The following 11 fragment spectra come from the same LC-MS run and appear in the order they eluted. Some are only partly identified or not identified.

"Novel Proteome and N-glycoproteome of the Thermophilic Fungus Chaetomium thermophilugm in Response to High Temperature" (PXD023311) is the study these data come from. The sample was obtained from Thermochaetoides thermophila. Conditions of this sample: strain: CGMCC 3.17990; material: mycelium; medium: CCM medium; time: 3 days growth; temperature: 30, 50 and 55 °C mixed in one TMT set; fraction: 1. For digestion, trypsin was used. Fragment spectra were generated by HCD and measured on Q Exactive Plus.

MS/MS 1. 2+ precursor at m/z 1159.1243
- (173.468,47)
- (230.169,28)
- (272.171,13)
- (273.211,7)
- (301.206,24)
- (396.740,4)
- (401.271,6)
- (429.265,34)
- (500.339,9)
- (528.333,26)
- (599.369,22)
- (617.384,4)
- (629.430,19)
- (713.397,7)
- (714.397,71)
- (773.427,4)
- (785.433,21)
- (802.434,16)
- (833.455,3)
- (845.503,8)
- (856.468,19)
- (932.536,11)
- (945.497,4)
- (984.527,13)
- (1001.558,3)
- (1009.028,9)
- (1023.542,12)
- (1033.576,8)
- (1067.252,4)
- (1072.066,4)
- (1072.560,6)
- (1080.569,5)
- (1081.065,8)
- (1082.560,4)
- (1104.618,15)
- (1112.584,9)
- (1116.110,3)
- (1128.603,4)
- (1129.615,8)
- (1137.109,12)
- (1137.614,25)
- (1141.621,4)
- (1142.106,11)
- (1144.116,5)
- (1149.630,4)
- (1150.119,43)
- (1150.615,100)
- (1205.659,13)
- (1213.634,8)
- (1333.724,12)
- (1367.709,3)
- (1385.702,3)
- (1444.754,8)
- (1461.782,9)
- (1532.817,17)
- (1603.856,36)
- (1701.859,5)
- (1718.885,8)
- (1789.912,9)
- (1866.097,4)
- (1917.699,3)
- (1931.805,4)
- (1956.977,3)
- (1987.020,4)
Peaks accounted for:
whole tag: 230.169
y2: 272.171
a1: 273.211
b1: 301.206
a2: 401.271
b2: 429.265
a3: 500.339
b3: 528.333
b4: 599.369
y3: 629.430
b5: 714.397
b6: 785.433
y13(2+): 802.434
y5: 845.503
b7: 856.468
y6: 932.536
b8: 984.527
y17(2+): 1009.028
b16(2+): 1023.542
y7: 1033.576
b17(2+): 1072.066
b17(2+)+i: 1072.560
y8: 1104.618
b9: 1112.584
precursor-H2O(2+): 1150.119
precursor-NH3(2+): 1150.615
y9: 1205.659
b10: 1213.634
y10: 1333.724
b12-H2O: 1367.709
y11-NH3: 1444.754
y11: 1461.782
y12: 1532.817
y13: 1603.856
y14-NH3: 1701.859
y14: 1718.885
y15: 1789.912
Proposed peptide: [+229.1629]-AQVADAAQQTATSSEK[+229.1629]PR - 99%
Mods: a TMT 6/10/11-plex tag on the N-terminus and a TMT 6/10/11-plex tag on K16 | Calculated mass: 2316.2439 Da | Precursor error: -4.3 ppm | Specificity: one end was not made by the enzyme

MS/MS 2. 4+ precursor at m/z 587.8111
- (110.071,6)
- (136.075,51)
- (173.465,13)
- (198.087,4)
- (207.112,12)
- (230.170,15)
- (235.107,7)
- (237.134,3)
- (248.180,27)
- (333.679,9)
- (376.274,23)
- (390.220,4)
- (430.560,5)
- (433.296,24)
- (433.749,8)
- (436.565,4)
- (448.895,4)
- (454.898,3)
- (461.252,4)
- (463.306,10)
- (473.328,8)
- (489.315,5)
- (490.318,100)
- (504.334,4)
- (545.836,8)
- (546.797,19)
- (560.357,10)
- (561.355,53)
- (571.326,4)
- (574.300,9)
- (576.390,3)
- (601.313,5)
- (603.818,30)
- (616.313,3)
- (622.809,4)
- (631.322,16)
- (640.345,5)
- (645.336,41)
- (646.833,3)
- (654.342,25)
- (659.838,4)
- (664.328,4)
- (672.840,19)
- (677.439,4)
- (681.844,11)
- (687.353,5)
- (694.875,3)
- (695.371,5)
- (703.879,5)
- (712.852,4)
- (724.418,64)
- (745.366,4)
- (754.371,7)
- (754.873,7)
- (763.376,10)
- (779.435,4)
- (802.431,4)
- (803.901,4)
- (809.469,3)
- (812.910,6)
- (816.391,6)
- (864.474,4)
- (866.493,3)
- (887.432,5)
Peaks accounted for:
imm(H): 110.071
imm(Y): 136.075
internal YA-CO: 207.112
whole tag: 230.170
internal YA: 235.107
internal HV: 237.134
b3-H2O(2+): 333.679
y1: 376.274
y2: 433.296
y3: 490.318
y4: 561.355
b10(2+): 712.852
y5: 724.418
b11-H2O(2+): 754.371
b11-H2O(2+)+i: 754.873
b11(2+): 763.376
b12-H2O(2+): 803.901
b12(2+): 812.910
Proposed peptide: [+229.1629]-W[+31.9898]HVTLEGPENTVYAGGK[+229.1629] - 30%; else something unlisted - 70%

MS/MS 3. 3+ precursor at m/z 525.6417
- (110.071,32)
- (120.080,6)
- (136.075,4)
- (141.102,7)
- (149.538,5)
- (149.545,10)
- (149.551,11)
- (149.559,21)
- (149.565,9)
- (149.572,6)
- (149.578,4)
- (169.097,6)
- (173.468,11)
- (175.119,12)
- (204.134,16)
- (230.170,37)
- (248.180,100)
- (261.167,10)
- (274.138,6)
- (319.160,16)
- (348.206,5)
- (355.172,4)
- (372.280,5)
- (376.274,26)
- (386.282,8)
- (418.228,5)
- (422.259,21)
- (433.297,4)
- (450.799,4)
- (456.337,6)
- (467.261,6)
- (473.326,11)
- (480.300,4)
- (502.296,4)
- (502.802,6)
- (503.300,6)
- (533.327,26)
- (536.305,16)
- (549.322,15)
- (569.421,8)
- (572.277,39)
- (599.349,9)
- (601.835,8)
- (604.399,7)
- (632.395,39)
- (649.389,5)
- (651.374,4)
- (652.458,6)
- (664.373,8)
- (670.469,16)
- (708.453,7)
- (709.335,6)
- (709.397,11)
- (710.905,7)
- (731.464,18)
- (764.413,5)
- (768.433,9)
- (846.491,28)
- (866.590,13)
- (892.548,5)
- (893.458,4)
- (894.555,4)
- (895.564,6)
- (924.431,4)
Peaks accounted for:
imm(H): 110.071
y1: 175.119
whole tag: 230.170
y6(2+): 355.172
b2: 456.337
b3: 569.421
y5: 572.277
b4-H2O: 652.458
b4: 670.469
y6: 709.335
b6: 866.590
Proposed peptide: [+229.1629]-IILTPVHPGNQ[+0.9840]R - 75%; else [+229.1629]-IILTPVHPGN[+0.9840]QR - 15%
The peaks do not settle the modification site.

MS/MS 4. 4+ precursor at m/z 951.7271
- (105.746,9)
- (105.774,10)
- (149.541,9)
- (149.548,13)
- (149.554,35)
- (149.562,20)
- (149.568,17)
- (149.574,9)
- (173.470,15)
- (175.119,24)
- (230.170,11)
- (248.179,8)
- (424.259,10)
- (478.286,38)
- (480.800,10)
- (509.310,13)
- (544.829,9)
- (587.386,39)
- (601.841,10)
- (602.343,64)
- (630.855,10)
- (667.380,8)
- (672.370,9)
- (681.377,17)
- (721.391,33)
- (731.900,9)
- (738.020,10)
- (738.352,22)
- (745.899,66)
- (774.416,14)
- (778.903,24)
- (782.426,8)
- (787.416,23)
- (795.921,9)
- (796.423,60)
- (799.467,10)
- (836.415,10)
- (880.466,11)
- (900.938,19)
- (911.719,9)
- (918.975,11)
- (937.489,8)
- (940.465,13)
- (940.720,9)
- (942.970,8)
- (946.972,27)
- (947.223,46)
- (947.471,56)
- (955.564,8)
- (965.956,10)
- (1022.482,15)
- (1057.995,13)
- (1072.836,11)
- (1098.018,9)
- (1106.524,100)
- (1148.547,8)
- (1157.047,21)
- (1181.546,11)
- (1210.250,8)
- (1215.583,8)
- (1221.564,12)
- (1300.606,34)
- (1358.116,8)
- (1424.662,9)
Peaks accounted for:
y1: 175.119
whole tag: 230.170
b3(2+): 424.259
y8(2+): 478.286
b4(2+): 480.800
b5(2+): 509.310
b6(2+): 544.829
y5: 587.386
b7(2+): 602.343
b8(2+): 630.855
b9-H2O(2+): 672.370
b9(2+): 681.377
y13(2+): 721.391
y20(3+): 738.020
y20(3+)+i: 738.352
b10(2+): 745.899
y14(2+): 778.903
b11-H2O(2+): 787.416
b11(2+): 796.423
y7: 799.467
y15(2+): 836.415
b13(2+): 880.466
y16(2+): 900.938
b14(2+): 937.489
precursor-H2O(4+): 946.972
precursor-NH3(4+): 947.223
precursor-NH3(4+)+i: 947.471
y8: 955.564
y18(2+): 1022.482
y19(2+): 1057.995
b26(3+): 1072.836
y20-NH3(2+): 1098.018
y20(2+): 1106.524
y21(2+): 1157.047
b30(3+): 1210.250
y22(2+): 1221.564
y24(2+): 1300.606
y25(2+): 1358.116
b23(2+): 1424.662
Proposed peptide: [+229.1629]-MK[+229.1629]ELGAN[+0.9840]GTETPANEEDDNASVDRPDTVVIR as its M+1 isotope - 90%
Mods: a TMT 6/10/11-plex tag on the N-terminus, a TMT 6/10/11-plex tag on K2 and deamidation on N7 | Calculated mass: 3801.8733 Da

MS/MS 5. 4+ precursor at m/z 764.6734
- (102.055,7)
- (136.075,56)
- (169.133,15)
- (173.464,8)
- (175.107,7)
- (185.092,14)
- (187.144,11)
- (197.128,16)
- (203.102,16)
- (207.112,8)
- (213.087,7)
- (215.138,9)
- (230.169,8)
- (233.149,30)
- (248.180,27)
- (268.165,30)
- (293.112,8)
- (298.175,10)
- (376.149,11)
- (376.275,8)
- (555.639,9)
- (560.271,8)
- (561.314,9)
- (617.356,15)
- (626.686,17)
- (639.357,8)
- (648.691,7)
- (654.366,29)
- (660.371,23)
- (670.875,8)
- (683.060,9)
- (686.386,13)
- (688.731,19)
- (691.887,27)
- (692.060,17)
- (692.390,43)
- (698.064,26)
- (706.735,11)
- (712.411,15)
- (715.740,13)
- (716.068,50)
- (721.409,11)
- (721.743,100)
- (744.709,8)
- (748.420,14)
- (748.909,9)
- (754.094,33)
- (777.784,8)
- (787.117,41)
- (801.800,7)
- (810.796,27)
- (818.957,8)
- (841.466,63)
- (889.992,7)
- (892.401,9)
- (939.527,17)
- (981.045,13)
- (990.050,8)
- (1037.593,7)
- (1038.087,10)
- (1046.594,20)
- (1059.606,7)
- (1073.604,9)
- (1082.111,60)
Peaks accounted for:
imm(E): 102.055
imm(Y): 136.075
internal PV-CO: 169.133
internal TT-CO: 175.107
internal TT-H2O: 185.092
internal PV: 197.128
internal TT: 203.102
y2-H2O: 215.138
whole tag: 230.169
y2: 233.149
internal APV: 268.165
internal YE: 293.112
internal PVT: 298.175
internal PVAYE: 560.271
b11(3+): 561.314
b13(3+): 626.686
b14(3+): 660.371
b15(3+): 698.064
b16(3+): 721.743
b17(3+): 754.094
b18(3+): 787.117
b19(3+): 810.796
b11(2+): 841.466
b12(2+): 889.992
b13(2+): 939.527
y16(2+): 981.045
b14(2+): 990.050
b15-H2O(2+): 1037.593
b15-NH3(2+): 1038.087
b15(2+): 1046.594
b16-NH3(2+): 1073.604
b16(2+): 1082.111
Proposed peptide: [+229.1629]-EAH[+57.0215]TVSIADNK[+229.1629]PVTLAPVAYETTI - 25%; else [+229.1629]-E[+57.0215]AHTVSIADNK[+229.1629]PVTLAPVAYETTI - 5%; else [+229.1629]-EAHTVSIAD[+57.0215]NK[+229.1629]PVTLAPVAYETTI - 5%; else something unlisted - 65%
The peaks do not settle the modification site.

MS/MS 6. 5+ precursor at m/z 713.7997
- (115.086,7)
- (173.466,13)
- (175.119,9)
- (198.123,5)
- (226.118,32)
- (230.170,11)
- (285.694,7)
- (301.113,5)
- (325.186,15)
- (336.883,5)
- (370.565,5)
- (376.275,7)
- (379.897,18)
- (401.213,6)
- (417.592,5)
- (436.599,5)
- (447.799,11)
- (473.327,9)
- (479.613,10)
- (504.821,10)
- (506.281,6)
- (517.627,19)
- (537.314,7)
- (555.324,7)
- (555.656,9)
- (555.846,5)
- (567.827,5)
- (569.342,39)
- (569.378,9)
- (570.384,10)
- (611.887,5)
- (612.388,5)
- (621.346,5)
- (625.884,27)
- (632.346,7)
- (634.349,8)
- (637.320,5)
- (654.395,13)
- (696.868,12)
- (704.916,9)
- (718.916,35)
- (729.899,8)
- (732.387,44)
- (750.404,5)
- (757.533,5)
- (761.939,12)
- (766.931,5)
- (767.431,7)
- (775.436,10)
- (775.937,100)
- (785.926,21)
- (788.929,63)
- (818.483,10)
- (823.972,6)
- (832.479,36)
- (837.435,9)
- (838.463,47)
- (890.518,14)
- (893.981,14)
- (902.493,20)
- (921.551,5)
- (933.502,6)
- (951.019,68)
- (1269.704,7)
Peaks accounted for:
y1: 175.119
internal PQ-CO: 198.123
internal PQ: 226.118
whole tag: 230.170
internal GEN: 301.113
internal NLP: 325.186
b5(3+): 336.883
b6(3+): 379.897
y3: 401.213
b7(3+): 417.592
b8(3+): 436.599
b4(2+): 447.799
b9(3+): 479.613
b5(2+): 504.821
b10(3+): 517.627
b11(3+): 555.324
b11(3+)+i: 555.656
y7(2+): 567.827
b6(2+): 569.342
b7(2+): 625.884
y8(2+): 632.346
y14(3+): 634.349
b8(2+): 654.395
y9(2+): 696.868
b9(2+): 718.916
y10(2+): 732.387
b3: 757.533
b10-H2O(2+): 766.931
b10-NH3(2+): 767.431
b10(2+): 775.937
y11(2+): 788.929
b11-NH3(2+): 823.972
b11(2+): 832.479
y12(2+): 838.463
y13-NH3(2+): 893.981
y13(2+): 902.493
y14(2+): 951.019
Proposed peptide: [+229.1629]-K[+229.1629]AVHNEIGENLPQVIAEEVNK[+229.1629]YPER as its M+1 isotope - 99%
Mods: a TMT 6/10/11-plex tag on the N-terminus, a TMT 6/10/11-plex tag on K1 and a TMT 6/10/11-plex tag on K21 | Calculated mass: 3562.9716 Da

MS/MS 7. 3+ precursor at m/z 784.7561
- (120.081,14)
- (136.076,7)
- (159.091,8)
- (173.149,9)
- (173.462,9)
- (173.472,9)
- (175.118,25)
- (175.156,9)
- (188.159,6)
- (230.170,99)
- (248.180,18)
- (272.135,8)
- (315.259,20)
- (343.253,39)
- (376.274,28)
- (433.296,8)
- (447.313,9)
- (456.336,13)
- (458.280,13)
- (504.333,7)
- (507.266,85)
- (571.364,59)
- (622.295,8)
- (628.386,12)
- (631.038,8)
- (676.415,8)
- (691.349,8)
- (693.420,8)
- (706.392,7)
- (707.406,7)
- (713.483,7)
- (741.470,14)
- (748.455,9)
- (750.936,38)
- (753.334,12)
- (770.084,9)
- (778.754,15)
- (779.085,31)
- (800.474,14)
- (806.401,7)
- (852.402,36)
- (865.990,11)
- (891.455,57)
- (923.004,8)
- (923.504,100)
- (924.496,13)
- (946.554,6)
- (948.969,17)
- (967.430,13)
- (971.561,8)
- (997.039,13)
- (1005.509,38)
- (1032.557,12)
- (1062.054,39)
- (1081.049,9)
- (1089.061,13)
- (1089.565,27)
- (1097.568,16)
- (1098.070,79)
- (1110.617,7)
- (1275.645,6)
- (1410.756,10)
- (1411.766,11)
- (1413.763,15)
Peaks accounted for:
imm(F): 120.081
y1: 175.118
whole tag: 230.170
y2-NH3: 272.135
a1: 315.259
b1: 343.253
b2: 456.336
y4: 507.266
b3: 571.364
y5: 622.295
b4: 628.386
b8(2+): 693.420
b5: 741.470
b9(2+): 750.936
y6: 753.334
precursor-H2O(3+): 778.754
precursor-NH3(3+): 779.085
b10(2+): 800.474
y11(2+): 806.401
y7: 852.402
b11(2+): 865.990
y13(2+): 891.455
b12(2+): 923.504
y14(2+): 948.969
y8: 967.430
b13(2+): 997.039
y15(2+): 1005.509
b14(2+): 1032.557
Proposed peptide: [+229.1629]-IIDGITE[+57.0215]K[+229.1629]DVMDFANR - 60%; else [+229.1629]-IIDGITEK[+229.1629]D[+57.0215]VMDFANR - 10%; else something unlisted - 30%
The peaks do not settle the modification site.

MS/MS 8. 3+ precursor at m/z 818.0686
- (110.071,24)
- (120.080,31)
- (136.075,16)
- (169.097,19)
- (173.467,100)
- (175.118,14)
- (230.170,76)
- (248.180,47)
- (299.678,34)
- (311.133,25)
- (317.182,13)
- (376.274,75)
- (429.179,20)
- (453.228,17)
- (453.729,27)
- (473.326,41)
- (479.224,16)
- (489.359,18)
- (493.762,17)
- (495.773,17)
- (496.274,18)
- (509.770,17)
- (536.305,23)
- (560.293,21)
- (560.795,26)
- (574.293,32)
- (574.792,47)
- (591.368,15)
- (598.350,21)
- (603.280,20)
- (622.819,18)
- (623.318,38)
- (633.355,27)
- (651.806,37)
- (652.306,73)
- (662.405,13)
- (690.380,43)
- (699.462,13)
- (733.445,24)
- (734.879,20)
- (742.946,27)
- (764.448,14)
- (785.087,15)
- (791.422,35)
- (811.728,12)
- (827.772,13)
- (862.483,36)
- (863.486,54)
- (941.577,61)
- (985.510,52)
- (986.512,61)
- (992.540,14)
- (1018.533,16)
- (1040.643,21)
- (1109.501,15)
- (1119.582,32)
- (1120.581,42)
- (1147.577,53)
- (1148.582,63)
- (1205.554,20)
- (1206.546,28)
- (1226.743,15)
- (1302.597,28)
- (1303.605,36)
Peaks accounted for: no assignments
Proposed peptide: no confident match

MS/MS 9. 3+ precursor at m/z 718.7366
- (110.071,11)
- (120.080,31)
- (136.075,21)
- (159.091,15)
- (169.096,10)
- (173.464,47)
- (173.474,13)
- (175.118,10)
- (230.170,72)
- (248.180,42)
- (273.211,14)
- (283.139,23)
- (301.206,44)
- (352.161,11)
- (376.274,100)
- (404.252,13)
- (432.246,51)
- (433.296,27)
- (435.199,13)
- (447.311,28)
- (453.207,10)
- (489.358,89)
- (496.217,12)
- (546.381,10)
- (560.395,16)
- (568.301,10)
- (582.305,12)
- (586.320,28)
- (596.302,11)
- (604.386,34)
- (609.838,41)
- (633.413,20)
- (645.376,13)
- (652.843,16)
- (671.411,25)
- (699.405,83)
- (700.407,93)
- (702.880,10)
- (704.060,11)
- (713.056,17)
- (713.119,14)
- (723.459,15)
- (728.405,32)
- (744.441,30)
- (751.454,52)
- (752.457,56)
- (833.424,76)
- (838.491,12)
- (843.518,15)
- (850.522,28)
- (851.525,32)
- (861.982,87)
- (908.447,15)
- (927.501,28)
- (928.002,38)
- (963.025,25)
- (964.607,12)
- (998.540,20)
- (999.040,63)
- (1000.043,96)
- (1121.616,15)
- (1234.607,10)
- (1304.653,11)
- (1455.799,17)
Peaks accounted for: no assignments
Proposed peptide: unknown

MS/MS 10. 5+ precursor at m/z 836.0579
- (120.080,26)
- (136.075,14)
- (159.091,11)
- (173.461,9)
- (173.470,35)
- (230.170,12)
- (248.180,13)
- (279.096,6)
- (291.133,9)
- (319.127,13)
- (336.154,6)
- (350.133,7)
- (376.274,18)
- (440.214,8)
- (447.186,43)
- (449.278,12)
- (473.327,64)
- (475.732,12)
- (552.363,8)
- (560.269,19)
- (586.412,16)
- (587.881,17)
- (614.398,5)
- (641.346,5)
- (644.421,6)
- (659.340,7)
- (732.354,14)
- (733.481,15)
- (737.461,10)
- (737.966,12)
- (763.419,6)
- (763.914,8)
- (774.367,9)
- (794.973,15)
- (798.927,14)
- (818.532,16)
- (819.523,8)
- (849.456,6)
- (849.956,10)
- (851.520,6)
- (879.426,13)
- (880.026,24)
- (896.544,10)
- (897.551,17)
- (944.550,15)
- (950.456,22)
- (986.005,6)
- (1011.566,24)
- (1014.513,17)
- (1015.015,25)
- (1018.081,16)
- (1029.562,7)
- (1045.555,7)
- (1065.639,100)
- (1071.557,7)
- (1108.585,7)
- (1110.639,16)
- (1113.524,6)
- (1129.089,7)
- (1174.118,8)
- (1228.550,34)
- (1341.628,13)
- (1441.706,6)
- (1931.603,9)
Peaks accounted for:
imm(F): 120.080
imm(Y): 136.075
imm(W): 159.091
whole tag: 230.170
y1: 376.274
y5(2+): 552.363
y6(2+): 587.881
y7(2+): 644.421
y8(2+): 737.461
y8(2+)+i: 737.966
b8(2+): 763.419
b8(2+)+i: 763.914
y9(2+): 794.973
b9(2+): 798.927
b10(2+): 849.456
b10(2+)+i: 849.956
y10(2+): 851.520
y11(2+): 880.026
y12(2+): 944.550
b13(2+): 986.005
b14(2+): 1014.513
b14(2+)+i: 1015.015
y13(2+): 1018.081
Proposed peptide: [+229.1629]-K[+229.1629]WYIQSTC[+57.0215]ATTGDGLFEGLDWLAQEIK[+229.1629]K[+229.1629] as its M+1 isotope - 99%
Mods: a TMT 6/10/11-plex tag on the N-terminus, a TMT 6/10/11-plex tag on K1, carbamidomethylation on C8, a TMT 6/10/11-plex tag on K27 and a TMT 6/10/11-plex tag on K28 | Calculated mass: 4174.2584 Da

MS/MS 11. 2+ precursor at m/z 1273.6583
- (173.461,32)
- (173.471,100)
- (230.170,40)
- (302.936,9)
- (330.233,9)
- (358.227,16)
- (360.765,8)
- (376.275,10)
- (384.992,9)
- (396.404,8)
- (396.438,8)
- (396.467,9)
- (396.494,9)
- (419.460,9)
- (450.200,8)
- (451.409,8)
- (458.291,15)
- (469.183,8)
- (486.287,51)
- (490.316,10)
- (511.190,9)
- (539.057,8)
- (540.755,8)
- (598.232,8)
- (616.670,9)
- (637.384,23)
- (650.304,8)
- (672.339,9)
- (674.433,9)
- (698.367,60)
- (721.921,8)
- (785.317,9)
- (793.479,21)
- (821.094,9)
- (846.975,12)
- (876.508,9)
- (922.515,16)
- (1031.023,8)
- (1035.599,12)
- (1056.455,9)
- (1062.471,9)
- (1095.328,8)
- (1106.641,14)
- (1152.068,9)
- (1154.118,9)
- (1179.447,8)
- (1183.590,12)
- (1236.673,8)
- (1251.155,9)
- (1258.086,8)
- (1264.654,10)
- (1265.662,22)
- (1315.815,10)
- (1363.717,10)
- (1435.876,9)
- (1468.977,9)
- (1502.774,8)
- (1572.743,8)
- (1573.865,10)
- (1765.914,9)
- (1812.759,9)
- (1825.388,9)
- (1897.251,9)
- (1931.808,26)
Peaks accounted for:
whole tag: 230.170
a1: 330.233
b1: 358.227
y1: 376.275
a2: 458.291
b2: 486.287
y2: 490.316
y3: 637.384
b4: 698.367
y5: 793.479
y6: 922.515
y16(2+): 1031.023
y7: 1035.599
y8: 1106.641
b8: 1183.590
precursor-H2O(2+): 1264.654
Proposed peptide: [+229.1629]-QQPN[+0.9840]GEWLQEAIEGVFNK[+229.1629] - 90%
Mods: a TMT 6/10/11-plex tag on the N-terminus, deamidation on N4 and a TMT 6/10/11-plex tag on K18 | Calculated mass: 2545.3218 Da | Precursor error: -7.8 ppm